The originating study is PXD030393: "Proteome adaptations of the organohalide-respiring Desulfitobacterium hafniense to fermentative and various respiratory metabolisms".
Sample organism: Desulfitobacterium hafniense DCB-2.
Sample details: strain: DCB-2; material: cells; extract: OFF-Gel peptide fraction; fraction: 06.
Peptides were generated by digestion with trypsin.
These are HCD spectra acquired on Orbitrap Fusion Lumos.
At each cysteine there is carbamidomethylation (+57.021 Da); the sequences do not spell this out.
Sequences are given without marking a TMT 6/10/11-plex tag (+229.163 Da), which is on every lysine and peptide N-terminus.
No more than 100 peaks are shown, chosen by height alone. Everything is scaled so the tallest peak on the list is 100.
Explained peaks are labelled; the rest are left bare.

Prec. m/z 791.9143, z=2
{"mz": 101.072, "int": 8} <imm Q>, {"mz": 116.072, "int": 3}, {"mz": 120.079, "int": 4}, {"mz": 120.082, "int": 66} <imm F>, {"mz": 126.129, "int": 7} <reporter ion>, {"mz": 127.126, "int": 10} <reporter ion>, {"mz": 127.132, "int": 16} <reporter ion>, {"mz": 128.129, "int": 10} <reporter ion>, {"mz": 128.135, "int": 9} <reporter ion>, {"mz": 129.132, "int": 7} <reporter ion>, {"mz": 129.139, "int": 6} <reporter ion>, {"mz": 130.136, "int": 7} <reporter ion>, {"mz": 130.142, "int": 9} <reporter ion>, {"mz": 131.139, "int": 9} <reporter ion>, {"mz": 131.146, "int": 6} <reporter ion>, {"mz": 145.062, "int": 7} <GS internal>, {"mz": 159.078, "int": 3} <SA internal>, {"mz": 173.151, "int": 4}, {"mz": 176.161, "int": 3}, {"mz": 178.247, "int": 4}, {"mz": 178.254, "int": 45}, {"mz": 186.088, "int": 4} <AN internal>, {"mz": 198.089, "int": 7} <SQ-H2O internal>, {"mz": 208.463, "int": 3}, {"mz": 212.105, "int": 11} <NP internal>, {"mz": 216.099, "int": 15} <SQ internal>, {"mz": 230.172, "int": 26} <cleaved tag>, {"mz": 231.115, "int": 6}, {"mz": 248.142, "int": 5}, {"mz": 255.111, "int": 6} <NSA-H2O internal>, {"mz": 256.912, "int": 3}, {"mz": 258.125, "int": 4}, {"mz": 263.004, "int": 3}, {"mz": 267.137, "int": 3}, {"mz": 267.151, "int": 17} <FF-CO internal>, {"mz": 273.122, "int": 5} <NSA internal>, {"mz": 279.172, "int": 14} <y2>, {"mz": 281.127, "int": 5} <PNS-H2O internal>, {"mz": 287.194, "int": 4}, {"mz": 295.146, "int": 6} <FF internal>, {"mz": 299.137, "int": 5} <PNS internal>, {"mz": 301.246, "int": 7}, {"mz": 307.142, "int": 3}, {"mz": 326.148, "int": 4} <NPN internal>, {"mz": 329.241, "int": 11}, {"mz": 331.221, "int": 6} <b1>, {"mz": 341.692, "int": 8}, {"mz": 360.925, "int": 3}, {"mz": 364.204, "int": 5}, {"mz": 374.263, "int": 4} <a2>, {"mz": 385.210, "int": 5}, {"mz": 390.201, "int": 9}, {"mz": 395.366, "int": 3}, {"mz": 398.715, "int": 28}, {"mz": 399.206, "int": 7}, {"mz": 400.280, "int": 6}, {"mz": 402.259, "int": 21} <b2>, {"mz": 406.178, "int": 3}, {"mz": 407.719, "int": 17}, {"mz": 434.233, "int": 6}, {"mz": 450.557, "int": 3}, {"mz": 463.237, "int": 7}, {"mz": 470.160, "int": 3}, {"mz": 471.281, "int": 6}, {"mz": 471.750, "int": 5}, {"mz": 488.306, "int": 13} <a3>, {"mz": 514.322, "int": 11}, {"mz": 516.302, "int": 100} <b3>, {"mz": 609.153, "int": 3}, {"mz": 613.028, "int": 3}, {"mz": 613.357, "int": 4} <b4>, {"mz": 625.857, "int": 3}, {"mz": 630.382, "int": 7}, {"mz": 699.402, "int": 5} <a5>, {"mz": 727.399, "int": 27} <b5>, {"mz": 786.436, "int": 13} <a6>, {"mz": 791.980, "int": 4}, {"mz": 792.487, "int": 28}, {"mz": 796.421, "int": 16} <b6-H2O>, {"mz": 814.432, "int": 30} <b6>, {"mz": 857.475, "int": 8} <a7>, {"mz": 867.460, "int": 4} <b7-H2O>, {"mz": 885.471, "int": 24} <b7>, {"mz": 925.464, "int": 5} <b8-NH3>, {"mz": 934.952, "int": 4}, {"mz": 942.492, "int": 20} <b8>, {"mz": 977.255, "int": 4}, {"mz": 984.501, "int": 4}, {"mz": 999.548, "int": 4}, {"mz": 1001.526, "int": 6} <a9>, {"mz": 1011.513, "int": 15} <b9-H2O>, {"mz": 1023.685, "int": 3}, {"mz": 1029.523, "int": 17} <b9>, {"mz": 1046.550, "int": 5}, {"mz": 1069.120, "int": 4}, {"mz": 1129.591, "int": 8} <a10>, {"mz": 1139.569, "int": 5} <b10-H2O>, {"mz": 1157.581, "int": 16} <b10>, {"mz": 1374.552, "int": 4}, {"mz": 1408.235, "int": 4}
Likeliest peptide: TANPNSAGSQFFL 99%
PTMs: only the fixed ones; Formula: C68[13C]4H108N17[15N]O22; Error: +9.5 ppm; Intensity explained: 67%; Bond coverage: 11 of 12; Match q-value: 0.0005; From protein: Peptidyl-prolyl cis-trans isomerase (Dhaf_2997, B8FYU7); Position in protein: 104-116; Peptide ends: one end was not made by the enzyme